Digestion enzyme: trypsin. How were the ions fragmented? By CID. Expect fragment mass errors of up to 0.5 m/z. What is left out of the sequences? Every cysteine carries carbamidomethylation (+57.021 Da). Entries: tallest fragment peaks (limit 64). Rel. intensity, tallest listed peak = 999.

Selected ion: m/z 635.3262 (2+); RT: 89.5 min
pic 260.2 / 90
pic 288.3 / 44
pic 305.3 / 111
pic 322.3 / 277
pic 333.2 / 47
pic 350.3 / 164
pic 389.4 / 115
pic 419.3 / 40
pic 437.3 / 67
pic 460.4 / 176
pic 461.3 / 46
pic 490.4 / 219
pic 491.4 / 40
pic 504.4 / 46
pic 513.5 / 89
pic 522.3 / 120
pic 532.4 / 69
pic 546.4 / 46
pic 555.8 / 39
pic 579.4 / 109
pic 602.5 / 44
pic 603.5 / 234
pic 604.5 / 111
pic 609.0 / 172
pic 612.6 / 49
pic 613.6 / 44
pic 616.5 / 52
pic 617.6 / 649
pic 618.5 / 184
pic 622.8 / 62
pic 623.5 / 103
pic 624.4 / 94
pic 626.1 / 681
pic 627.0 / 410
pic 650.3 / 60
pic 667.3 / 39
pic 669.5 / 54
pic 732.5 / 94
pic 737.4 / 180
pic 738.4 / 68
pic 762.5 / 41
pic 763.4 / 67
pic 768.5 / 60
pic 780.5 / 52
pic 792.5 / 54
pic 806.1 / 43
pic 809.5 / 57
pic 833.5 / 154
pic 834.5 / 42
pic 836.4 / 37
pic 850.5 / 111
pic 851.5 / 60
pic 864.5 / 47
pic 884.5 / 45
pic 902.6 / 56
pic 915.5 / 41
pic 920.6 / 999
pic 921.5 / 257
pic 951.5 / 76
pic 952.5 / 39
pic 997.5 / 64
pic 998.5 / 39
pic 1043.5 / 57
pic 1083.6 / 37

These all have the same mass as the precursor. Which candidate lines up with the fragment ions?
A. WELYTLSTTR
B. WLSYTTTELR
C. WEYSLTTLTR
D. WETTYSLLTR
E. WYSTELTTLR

Best fit: E

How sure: secure
Peaks accounted for: 288.3: y2; 322.3: a2; 350.3: b2; 389.4: y3; 419.3: b3-H2O; 437.3: b3; 490.4: y4; 491.4: y4 iso1; 603.5: y5; 604.5: y5 iso1; 626.1: precursor-H2O²⁺; 667.3: b5; 732.5: y6; 762.5: b6-H2O; 780.5: b6; 833.5: y7; 834.5: y7 iso1; 902.6: y8-H2O; 920.6: y8; 921.5: y8 iso1; 1083.6: y9